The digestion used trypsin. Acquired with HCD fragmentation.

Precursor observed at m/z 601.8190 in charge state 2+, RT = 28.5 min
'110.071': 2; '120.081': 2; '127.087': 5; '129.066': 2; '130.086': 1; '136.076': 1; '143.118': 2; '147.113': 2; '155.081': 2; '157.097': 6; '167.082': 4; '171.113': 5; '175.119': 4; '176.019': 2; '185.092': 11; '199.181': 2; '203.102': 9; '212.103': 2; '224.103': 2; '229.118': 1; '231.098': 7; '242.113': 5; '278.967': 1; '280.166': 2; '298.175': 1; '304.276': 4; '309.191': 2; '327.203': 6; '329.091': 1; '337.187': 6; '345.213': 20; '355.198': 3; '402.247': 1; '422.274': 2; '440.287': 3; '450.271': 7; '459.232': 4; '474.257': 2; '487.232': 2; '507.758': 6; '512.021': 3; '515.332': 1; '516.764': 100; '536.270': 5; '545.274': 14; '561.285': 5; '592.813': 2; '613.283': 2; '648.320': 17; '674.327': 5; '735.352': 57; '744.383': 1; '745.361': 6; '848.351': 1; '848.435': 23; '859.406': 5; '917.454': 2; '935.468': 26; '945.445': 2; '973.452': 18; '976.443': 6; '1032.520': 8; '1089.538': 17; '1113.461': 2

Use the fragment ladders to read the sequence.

Precursor at m/z 601.8190 and 2+, hence neutral mass 1201.623 Da.

Stepping through the y ions from the C-terminus, beginning from water plus a proton (19.018):
y1 147.113: +128.095 = K
y3 345.213: +198.100 = a gap consistent with P + T
y4 474.257: +129.044 = E
y5 561.285: +87.028 = S
y6 648.320: +87.035 = S
y7 735.352: +87.032 = S
y8 848.435: +113.083 = L/I
y9 935.468: +87.033 = S
y10 1032.520: +97.052 = P
y11 1089.538: +57.018 = G
Subtracting the last y ion from MH+: 113.09 = L/I

Start at 1.007 (a proton) and follow the b series from the N-terminus:
b2 171.113: +170.106 = a gap consistent with A + V, or G + L/I
b4 355.198: +184.085 = a gap consistent with P + S

Putting the steps together: LGPSLSSSE<198.100>K. This is not a full sequence. Read L as L or I.

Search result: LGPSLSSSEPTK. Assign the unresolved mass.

The gap of 198.100 is PT, calculated 198.100.
Its calculated mass is 1201.619 Da, and the precursor gives 1201.623.

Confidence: 0.99
Peaks accounted for: {"127.087": "GP-CO internal", "130.086": "y1-NH3", "143.118": "a2", "147.113": "y1", "155.081": "GP internal", "157.097": "PS-CO internal", "167.082": "PS-H2O internal", "171.113": "b2", "185.092": "PS internal", "224.103": "GPS-H2O internal", "242.113": "GPS internal", "280.166": "PSL-H2O internal", "298.175": "PSL internal", "327.203": "y3-H2O", "337.187": "b4-H2O", "345.213": "y3", "355.198": "b4", "450.271": "b5-H2O", "459.232": "y9-H2O++", "474.257": "y4", "507.758": "y10-H2O++", "516.764": "y10++", "536.270": "y11-H2O++", "545.274": "y11++", "561.285": "y5", "592.813": "precursor-H2O++", "648.320": "y6", "735.352": "y7", "848.435": "y8", "917.454": "y9-H2O", "935.468": "y9", "1032.520": "y10", "1089.538": "y11"}